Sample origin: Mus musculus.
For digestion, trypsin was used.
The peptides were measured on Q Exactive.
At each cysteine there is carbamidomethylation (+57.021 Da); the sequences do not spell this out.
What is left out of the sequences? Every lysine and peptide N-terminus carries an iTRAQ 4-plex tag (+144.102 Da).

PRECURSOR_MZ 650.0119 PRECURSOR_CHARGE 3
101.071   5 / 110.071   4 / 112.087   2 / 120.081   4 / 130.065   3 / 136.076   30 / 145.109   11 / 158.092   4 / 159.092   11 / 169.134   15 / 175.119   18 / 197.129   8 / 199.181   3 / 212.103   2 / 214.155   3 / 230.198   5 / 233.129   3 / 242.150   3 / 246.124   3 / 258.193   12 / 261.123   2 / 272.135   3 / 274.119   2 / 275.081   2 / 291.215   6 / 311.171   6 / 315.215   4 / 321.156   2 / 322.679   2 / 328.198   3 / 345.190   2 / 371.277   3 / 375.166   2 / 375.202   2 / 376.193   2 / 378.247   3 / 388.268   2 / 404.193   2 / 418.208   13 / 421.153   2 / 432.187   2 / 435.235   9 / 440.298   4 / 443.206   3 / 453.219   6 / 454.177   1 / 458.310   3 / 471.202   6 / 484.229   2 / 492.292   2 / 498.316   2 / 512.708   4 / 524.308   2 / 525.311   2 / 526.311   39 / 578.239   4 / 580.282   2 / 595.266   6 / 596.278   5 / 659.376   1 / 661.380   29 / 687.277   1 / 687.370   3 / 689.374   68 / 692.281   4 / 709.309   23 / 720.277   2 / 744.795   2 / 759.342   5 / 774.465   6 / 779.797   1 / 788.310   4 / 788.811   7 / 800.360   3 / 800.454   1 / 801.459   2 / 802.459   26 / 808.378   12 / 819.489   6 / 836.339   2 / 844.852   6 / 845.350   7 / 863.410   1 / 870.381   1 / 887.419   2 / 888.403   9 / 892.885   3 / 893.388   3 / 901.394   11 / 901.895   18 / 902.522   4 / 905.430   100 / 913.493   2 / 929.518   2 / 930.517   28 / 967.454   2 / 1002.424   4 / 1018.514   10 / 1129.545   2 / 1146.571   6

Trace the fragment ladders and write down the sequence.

The precursor appears at m/z 650.0119 with charge 3+; its neutral mass is 1947.014 Da.

Starting from water plus a proton (19.018), the y series reads from the C-terminus:
y1 175.119: +156.101 = R
y3 435.235: +260.116 = a mass that would fit L/I + M(+15.99), or P + Y
y4 595.266: +160.031 = C(+57.02)
y5 709.309: +114.043 = N
y6 808.378: +99.069 = V
y7 905.430: +97.052 = P
y8 1018.514: +113.084 = L/I
y9 1146.571: +128.057 = Q
Last y ion to whole peptide (MH+): 801.45 = an unread stretch

b ions: N-terminus first, starting mass one proton (1.007):
b1 258.193: +257.186 = L/I with the terminal +144.10
b2 315.215: +57.022 = G
b4 526.311: +211.096 = a mass that would fit N + P
b5 689.374: +163.063 = Y
b6 802.459: +113.085 = L/I
b7 930.517: +128.058 = Q

That gives LG[gap 211.096]YLQLPVNC[gap 260.116]R; these steps do not settle the rest. Each L may be isoleucine.

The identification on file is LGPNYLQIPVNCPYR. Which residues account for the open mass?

211.096 Da is PN, whose residues add up to 211.096.
260.116 Da is PY, whose residues add up to 260.116.
Its calculated mass is 1947.016 Da, and the precursor gives 1947.014.

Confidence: 99%
Assigned peaks: 175.119 is y1+ +R, 435.235 is y3+ +PY, 595.266 is y4+ +C, 709.309 is y5+ +N, 808.378 is y6+ +V, 905.430 is y7+ +P, 453.219 is y7++, 1018.514 is y8+ +I, 1146.571 is y9+ +Q, 258.193 is b1+ +L, 315.215 is b2+ +G, 526.311 is b4+ +PN, 689.374 is b5+ +Y, 802.459 is b6+ +L, 930.517 is b7+ +Q, 158.092 is y1-NH3+, 321.156 is y2-NH3+, 418.208 is y3-NH3+, 578.239 is y4-NH3+, 692.281 is y5-NH3+, 888.403 is y7-NH3+, 1129.545 is y9-NH3+, 913.493 is b7-NH3+, 230.198 is a1+, 498.316 is a4+, 661.380 is a5+, 774.465 is a6+, 902.522 is a7+, 169.134 is int(PV-CO), 197.129 is int(PV), 212.103 is int(PN), 214.155 is int(LQ-CO), 233.129 is int(PY-CO), 242.150 is int(LQ), 261.123 is int(PY), 275.081 is int(NC), 311.171 is int(PVN), 375.166 is int(PNY), 421.153 is int(CPY), 432.187 is int(GPNY), 471.202 is int(PVNC), 101.071 is immonium Q, 112.087 is immonium R-NH3, 136.076 is immonium Y, 145.109 is whole tag